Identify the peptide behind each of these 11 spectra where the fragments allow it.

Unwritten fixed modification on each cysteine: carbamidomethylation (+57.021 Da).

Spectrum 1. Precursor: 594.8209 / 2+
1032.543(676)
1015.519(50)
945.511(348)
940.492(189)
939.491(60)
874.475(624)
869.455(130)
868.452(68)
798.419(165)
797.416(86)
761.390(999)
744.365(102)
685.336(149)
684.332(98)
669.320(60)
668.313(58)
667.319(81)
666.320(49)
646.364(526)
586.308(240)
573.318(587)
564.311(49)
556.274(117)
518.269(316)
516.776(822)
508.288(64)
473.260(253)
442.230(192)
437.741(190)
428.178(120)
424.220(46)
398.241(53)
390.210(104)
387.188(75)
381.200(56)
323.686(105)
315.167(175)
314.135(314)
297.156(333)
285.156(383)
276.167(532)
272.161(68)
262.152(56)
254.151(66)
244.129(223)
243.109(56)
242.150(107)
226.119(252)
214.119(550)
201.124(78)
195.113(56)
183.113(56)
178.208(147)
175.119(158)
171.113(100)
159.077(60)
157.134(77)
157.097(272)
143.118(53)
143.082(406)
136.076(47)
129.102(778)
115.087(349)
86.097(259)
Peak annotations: 175.119 y1 | 262.152 y2 | 390.210 y3 | 518.269 y4 | 646.364 y5 | 323.686 y5 2+ | 761.390 y6 | 381.200 y6 2+ | 874.475 y7 | 437.741 y7 2+ | 945.511 y8 | 473.260 y8 2+ | 1032.543 y9 | 516.776 y9 2+ | 744.365 y6-NH3 | 1015.519 y9-NH3 | 159.077 internal SA | 244.129 internal DK | 254.151 internal SAL-H2O | 272.161 internal SAL | 387.188 internal SALD | 86.097 immonium L/I
Putative peptide: [Acetyl]-ISALDKQQSR isolated at M+1 (fairly confident)
Residues whose order the peaks leave open: none

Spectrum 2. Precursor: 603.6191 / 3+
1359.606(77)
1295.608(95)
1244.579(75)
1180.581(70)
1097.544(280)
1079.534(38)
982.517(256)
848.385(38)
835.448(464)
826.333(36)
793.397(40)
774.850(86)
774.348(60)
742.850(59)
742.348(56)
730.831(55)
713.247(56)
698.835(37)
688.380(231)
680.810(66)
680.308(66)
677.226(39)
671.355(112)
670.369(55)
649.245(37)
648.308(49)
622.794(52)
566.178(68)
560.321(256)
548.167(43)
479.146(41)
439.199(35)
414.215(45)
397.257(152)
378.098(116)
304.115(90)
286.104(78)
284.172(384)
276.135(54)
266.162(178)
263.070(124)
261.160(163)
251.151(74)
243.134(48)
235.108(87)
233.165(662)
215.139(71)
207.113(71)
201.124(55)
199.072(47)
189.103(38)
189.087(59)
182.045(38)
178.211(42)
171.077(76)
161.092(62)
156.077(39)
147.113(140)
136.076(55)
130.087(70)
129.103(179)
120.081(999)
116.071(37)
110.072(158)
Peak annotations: 147.113 y1 | 284.172 y2 | 397.257 y3 | 560.321 y4 | 688.380 y5 | 835.448 y6 | 982.517 y7 | 1097.544 y8 | 1244.579 y9 | 622.794 y9 2+ | 1359.606 y10 | 680.308 y10 2+ | 730.831 y11 2+ | 774.348 y12 2+ | 261.160 b2 | 826.333 b7 | 129.103 y1-H2O | 130.087 y1-NH3 | 266.162 y2-H2O | 671.355 y5-NH3 | 1079.534 y8-H2O | 1180.581 y9-CH4SO | 1295.608 y10-CH4SO | 648.308 y10-CH4SO 2+ | 698.835 y11-CH4SO 2+ | 742.348 y12-CH4SO 2+ | 233.165 a2 | 161.092 internal ST-CO | 171.077 internal ST-H2O | 189.087 internal ST | 207.113 internal FS-CO | 235.108 internal FS | 251.151 internal LH | 263.070 internal DM[Oxidation] | 276.135 internal FQ | 286.104 internal STD-H2O | 304.115 internal STD | 378.098 internal DM[Oxidation]D | 414.215 internal YLH | 439.199 internal FQY | 479.146 internal TDM[Oxidation]D | 110.072 immonium H | 120.081 immonium F | 136.076 immonium Y | 680.810 y10 2+ iso1 | 742.850 y12-CH4SO 2+ iso1 | 774.850 y12 2+ iso1
Putative peptide: IFSTDM[Oxidation]DFFQYLHK isolated at M+1 (confident)
Residues whose order the peaks leave open: I1-F2

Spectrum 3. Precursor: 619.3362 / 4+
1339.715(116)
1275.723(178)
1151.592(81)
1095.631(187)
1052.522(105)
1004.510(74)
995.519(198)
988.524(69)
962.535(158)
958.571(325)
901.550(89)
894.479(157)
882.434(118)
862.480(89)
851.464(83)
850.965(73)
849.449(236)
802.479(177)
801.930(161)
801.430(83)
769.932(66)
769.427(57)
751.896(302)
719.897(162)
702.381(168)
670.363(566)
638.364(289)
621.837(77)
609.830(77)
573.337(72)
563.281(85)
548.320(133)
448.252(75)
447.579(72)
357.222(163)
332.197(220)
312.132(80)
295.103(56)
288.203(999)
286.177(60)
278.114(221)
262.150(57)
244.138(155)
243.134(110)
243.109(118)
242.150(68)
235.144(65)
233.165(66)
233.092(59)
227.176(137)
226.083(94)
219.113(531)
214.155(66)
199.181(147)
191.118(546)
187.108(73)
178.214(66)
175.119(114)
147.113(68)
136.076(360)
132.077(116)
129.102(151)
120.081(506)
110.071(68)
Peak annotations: 175.119 y1 | 288.203 y2 | 802.479 y7 | 901.550 y8 | 958.571 y9 | 1095.631 y10 | 548.320 y10 2+ | 621.837 y11 2+ | 1339.715 y12 | 670.363 y12 2+ | 751.896 y13 2+ | 801.430 y14 2+ | 850.965 y15 2+ | 894.479 y16 2+ | 219.113 b2 | 332.197 b3 | 1275.723 y12-CH4SO | 638.364 y12-CH4SO 2+ | 719.897 y13-CH4SO 2+ | 769.427 y14-CH4SO 2+ | 862.480 y16-CH4SO 2+ | 191.118 a2 | 187.108 internal SV | 199.181 internal LL-CO | 227.176 internal LL | 243.109 internal NQ | 286.177 internal SVV | 110.071 immonium H | 120.081 immonium F | 136.076 immonium Y | 769.932 y14-CH4SO 2+ iso1 | 851.464 y15 2+ iso1
Putative peptide: AFLLNQSVVYPM[Oxidation]HGVGTIKDIR (confident)
Residues whose order the peaks leave open: A1-F2, L4-Q6, G16-D20

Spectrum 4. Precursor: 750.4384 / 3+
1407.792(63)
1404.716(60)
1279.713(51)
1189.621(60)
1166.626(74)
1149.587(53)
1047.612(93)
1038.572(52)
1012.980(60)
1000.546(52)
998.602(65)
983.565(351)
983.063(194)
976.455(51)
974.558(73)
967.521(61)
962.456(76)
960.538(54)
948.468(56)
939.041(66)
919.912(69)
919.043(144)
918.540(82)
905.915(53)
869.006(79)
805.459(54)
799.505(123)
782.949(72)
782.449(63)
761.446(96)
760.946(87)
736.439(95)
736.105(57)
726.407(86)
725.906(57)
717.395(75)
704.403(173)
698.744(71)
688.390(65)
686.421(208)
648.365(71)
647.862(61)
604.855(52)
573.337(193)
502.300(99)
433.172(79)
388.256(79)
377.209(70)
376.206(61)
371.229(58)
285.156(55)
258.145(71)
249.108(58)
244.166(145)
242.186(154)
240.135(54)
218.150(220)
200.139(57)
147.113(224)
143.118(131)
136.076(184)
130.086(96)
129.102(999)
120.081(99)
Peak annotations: 147.113 y1 | 218.150 y2 | 388.256 y4 | 502.300 y5 | 573.337 y6 | 686.421 y7 | 799.505 y8 | 998.602 y10 | 869.006 y16 2+ | 918.540 y17 2+ | 983.063 y18 2+ | 129.102 y1-H2O | 130.086 y1-NH3 | 200.139 y2-H2O | 371.229 y4-NH3 | 604.855 y12-H2O 2+ | 974.558 y18-NH3 2+ | 285.156 internal NGI | 919.043 y17 2+ iso1 | 983.565 y18 2+ iso1
Putative peptide: [Acetyl]-IKEVKRPELDAQIIANGIAK isolated at M+1 (fairly confident) / [Acetyl]-IKEVKRPELDAQ[Deamidated]IIANGIAK (doubtful)
Either deamidation, or the instrument picked a heavier isotope.
Residues whose order the peaks leave open: I1-K2, K5-D10, A11-Q12, G17-I18

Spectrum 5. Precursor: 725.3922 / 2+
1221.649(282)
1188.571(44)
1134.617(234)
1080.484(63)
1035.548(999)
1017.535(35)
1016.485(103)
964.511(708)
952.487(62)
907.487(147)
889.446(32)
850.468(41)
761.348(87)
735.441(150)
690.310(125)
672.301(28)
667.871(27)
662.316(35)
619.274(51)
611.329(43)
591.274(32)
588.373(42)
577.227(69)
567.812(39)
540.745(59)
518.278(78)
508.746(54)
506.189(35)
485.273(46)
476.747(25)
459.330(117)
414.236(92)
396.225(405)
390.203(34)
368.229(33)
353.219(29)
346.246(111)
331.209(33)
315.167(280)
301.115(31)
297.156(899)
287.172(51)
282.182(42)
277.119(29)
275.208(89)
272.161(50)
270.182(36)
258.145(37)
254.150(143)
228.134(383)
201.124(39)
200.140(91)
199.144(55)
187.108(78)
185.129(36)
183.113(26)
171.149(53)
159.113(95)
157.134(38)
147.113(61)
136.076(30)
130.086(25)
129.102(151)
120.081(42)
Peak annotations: 147.113 y1 | 275.208 y2 | 346.246 y3 | 459.330 y4 | 588.373 y5 | 735.441 y6 | 850.468 y7 | 907.487 y8 | 964.511 y9 | 1035.548 y10 | 518.278 y10 2+ | 1134.617 y11 | 567.812 y11 2+ | 1221.649 y12 | 611.329 y12 2+ | 667.871 y13 2+ | 129.102 y1-H2O | 130.086 y1-NH3 | 1017.535 y10-H2O | 199.144 a2 | 157.134 internal LA-CO | 159.113 internal SV-CO | 183.113 internal LS-H2O | 185.129 internal LA | 187.108 internal SV | 200.140 internal AK | 201.124 internal LS | 228.134 internal VAG | 258.145 internal SVA | 277.119 internal FE | 301.115 internal AGGD | 315.167 internal SVAG | 390.203 internal FEL | 120.081 immonium F
Putative peptide: [Acetyl]-ALSVAGGDFELAKK isolated at M+2 (fairly confident)
Residues whose order the peaks leave open: none

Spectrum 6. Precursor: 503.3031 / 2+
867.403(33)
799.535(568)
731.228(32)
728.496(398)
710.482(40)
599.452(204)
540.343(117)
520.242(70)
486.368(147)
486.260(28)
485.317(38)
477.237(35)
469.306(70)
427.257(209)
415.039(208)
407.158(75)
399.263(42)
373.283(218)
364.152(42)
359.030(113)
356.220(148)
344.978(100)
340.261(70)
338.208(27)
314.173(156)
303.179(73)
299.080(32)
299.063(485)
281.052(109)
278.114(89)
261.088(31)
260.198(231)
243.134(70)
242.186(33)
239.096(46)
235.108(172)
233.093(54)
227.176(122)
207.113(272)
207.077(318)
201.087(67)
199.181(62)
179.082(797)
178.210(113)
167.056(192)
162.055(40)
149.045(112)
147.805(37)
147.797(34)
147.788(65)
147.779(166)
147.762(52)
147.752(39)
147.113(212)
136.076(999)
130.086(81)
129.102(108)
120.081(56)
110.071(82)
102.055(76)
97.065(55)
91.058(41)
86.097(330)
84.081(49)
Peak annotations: 147.113 y1 | 260.198 y2 | 373.283 y3 | 486.368 y4 | 599.452 y5 | 728.496 y6 | 799.535 y7 | 129.102 y1-H2O | 130.086 y1-NH3 | 242.186 y2-H2O | 710.482 y6-H2O | 314.173 internal AEL | 338.208 internal ELI-H2O | 340.261 internal LII | 356.220 internal ELI | 427.257 internal AELI | 469.306 internal ELII | 84.081 immonium K-NH3 | 86.097 immonium L/I | 102.055 immonium E | 136.076 immonium Y
Putative peptide: [Acetyl]-YAELIILK isolated at M+1 (fairly confident)
Residues whose order the peaks leave open: none

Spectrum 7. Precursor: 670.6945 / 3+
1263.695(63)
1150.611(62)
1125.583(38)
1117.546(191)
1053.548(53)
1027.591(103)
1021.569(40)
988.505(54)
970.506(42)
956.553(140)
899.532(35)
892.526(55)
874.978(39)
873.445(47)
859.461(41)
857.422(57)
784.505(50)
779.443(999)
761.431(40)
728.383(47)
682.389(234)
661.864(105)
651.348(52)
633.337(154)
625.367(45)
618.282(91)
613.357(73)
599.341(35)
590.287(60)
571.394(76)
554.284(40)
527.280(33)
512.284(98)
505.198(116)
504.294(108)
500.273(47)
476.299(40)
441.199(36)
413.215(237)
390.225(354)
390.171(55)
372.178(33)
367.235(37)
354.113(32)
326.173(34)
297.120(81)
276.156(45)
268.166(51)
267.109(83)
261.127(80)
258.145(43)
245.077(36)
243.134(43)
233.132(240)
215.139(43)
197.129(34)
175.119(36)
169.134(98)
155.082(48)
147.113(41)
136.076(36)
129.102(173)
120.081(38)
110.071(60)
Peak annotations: 147.113 y1 | 276.156 y2 | 413.215 y3 | 512.284 y4 | 625.367 y5 | 682.389 y6 | 779.443 y7 | 390.225 y7 2+ | 892.526 y8 | 1021.569 y9 | 1150.611 y10 | 1263.695 y11 | 874.978 y15 2+ | 261.127 b2 | 390.171 b3 | 505.198 b4 | 618.282 b5 | 859.461 b7 | 988.505 b8 | 1117.546 b9 | 129.102 y1-H2O | 258.145 y2-H2O | 761.431 y7-H2O | 197.129 b2-CH4SO | 326.173 b3-CH4SO | 441.199 b4-CH4SO | 554.284 b5-CH4SO | 1053.548 b9-CH4SO | 233.132 a2 | 590.287 a5 | 155.082 internal PG | 215.139 internal LE-CO | 243.134 internal LE | 245.077 internal ED | 267.109 internal HE | 268.166 internal IPG | 367.235 internal PGIV | 372.178 internal LEE | 500.273 internal KLEE | 504.294 internal PGIVH | 633.337 internal PGIVHE | 110.071 immonium H
Putative peptide: M[Oxidation]LEDIKLEEIPGIVHEK isolated at M+1 (confident)
Residues whose order the peaks leave open: M1-L2

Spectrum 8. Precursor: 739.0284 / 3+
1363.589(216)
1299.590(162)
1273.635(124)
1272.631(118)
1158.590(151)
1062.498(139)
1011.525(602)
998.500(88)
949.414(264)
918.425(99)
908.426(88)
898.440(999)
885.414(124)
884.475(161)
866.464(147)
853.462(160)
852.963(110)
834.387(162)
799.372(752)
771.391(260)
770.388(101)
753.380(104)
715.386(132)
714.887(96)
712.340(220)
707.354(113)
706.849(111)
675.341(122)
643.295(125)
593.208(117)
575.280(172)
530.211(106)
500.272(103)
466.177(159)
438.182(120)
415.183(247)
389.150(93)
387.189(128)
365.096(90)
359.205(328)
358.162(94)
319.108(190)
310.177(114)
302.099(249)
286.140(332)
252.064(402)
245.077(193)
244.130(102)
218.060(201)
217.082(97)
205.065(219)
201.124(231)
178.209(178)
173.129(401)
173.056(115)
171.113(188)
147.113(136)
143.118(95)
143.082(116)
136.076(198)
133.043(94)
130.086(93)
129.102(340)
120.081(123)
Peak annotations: 359.205 y3 | 575.280 y5 | 712.340 y6 | 799.372 y7 | 898.440 y8 | 1011.525 y9 | 1158.590 y10 | 1272.631 y11 | 171.113 b1 | 143.082 b2 2+ | 908.426 y16-H2O 2+ | 143.118 a1 | 302.099 internal EDG | 319.108 internal GM[Oxidation]N | 358.162 internal IED | 415.183 internal IEDG | 466.177 internal GM[Oxidation]NF | 120.081 immonium F | 1273.635 y11 iso1
Putative peptide: [Acetyl]-KNPIEDGM[Oxidation]NFIVSHTDSPR (fairly confident)
Residues whose order the peaks leave open: P3-M8, T15-D16, S17-R19

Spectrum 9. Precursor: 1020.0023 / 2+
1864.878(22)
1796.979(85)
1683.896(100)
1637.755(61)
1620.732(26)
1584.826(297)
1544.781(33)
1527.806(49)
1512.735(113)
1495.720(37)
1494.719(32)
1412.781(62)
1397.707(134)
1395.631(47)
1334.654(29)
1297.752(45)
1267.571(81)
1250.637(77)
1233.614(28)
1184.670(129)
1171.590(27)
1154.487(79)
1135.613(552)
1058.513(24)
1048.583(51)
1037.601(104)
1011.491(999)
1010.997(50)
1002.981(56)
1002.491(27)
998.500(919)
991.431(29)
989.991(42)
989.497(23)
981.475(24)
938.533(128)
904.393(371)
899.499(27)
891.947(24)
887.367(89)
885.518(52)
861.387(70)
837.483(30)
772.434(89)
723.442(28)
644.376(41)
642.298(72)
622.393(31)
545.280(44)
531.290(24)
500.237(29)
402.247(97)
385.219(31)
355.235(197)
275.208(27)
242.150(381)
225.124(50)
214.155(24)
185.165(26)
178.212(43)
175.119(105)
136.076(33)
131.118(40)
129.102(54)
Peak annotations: 175.119 y1 | 402.247 y3 | 531.290 y4 | 644.376 y5 | 772.434 y6 | 885.518 y7 | 1048.583 y8 | 1135.613 y9 | 1250.637 y10 | 1397.707 y11 | 1512.735 y12 | 891.947 y14 2+ | 904.393 b7 | 991.431 b8 | 1154.487 b9 | 1267.571 b10 | 1395.631 b11 | 1637.755 b13 | 1864.878 b15 | 385.219 y3-NH3 | 1233.614 y10-NH3 | 1494.719 y12-H2O | 1495.720 y12-NH3 | 887.367 b7-NH3 | 1620.732 b13-NH3 | 1010.997 parent-H2O 2+ | 1011.491 parent-NH3 2+ | 214.155 internal IQ-CO | 242.150 internal IQ | 355.235 internal IQL | 136.076 immonium Y
Putative peptide: [Acetyl]-VN[Deamidated]NRDFN[Deamidated]SYIQLENLR (leaning) / [Acetyl]-VNN[Deamidated]RDFN[Deamidated]SYIQLENLR (doubtful)
These differ only in where the modification sits.

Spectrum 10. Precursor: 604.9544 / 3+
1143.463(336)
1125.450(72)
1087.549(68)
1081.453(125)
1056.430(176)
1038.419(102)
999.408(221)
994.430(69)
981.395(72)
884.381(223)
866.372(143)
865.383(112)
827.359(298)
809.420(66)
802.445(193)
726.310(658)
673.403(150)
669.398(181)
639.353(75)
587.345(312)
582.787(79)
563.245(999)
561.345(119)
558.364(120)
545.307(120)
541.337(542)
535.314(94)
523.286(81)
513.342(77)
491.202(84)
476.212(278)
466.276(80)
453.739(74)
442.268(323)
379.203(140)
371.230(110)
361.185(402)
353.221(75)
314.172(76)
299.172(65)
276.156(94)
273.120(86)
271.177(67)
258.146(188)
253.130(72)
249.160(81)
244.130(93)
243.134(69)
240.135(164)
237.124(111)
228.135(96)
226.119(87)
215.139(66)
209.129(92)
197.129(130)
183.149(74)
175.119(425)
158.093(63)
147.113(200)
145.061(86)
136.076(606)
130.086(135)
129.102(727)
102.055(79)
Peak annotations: 175.119 y1 | 361.185 y3 | 476.212 y4 | 563.245 y5 | 726.310 y6 | 827.359 y7 | 884.381 y8 | 999.408 y9 | 1056.430 y10 | 1143.463 y11 | 258.146 b2 | 371.230 b3 | 442.268 b4 | 541.337 b5 | 669.398 b6 | 158.093 y1-NH3 | 273.120 y2-NH3 | 866.372 y8-H2O | 981.395 y9-H2O | 491.202 y9-H2O 2+ | 1038.419 y10-H2O | 1125.450 y11-H2O | 240.135 b2-H2O | 353.221 b3-H2O | 513.342 a5 | 145.061 internal SG | 215.139 internal EL-CO | 228.135 internal VQ | 243.134 internal EL | 299.172 internal AVQ | 314.172 internal ELA | 102.055 immonium E | 136.076 immonium Y
Putative peptide: KELAVQSGN[Deamidated]GTYSDADR isolated at M+1 (confident)
Residues whose order the peaks leave open: K1-E2, A15-D16

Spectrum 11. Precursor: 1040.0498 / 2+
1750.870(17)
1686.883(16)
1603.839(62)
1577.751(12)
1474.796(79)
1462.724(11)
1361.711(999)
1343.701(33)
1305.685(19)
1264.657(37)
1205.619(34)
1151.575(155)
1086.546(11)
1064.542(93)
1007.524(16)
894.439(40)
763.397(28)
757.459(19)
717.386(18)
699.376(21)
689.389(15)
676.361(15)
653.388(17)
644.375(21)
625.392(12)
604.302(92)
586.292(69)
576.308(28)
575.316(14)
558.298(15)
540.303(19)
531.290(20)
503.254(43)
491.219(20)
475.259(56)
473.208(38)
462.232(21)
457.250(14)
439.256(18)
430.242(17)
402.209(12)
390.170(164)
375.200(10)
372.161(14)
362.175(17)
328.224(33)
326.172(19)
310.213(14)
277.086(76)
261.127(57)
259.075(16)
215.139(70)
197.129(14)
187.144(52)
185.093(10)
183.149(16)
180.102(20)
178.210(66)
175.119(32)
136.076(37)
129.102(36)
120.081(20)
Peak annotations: 175.119 y1 | 375.200 y3 | 462.232 y4 | 575.316 y5 | 676.361 y6 | 763.397 y7 | 894.439 y8 | 1007.524 y9 | 1064.542 y10 | 1151.575 y11 | 1264.657 y12 | 1361.711 y13 | 1474.796 y14 | 1603.839 y15 | 1750.870 y16 | 215.139 b2 | 328.224 b3 | 475.259 b4 | 604.302 b5 | 717.386 b6 | 1343.701 y13-H2O | 1686.883 y16-CH4SO | 197.129 b2-H2O | 310.213 b3-H2O | 457.250 b4-H2O | 540.303 b5-CH4SO | 586.292 b5-H2O | 653.388 b6-CH4SO | 699.376 b6-H2O | 187.144 a2 | 576.308 a5 | 689.389 a6 | 259.075 internal M[Oxidation]E-H2O | 261.127 internal IM[Oxidation] | 277.086 internal M[Oxidation]E | 372.161 internal IM[Oxidation]E-H2O | 390.170 internal IM[Oxidation]E | 503.254 internal IIM[Oxidation]E
Putative peptide: TIIM[Oxidation]ELPISGLMSTLSAER isolated at M+1 (confident)
Residues whose order the peaks leave open: T1-I2, A17-E18

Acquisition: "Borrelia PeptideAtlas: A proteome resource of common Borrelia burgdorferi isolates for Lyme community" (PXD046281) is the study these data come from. The sample under study is from Borreliella burgdorferi. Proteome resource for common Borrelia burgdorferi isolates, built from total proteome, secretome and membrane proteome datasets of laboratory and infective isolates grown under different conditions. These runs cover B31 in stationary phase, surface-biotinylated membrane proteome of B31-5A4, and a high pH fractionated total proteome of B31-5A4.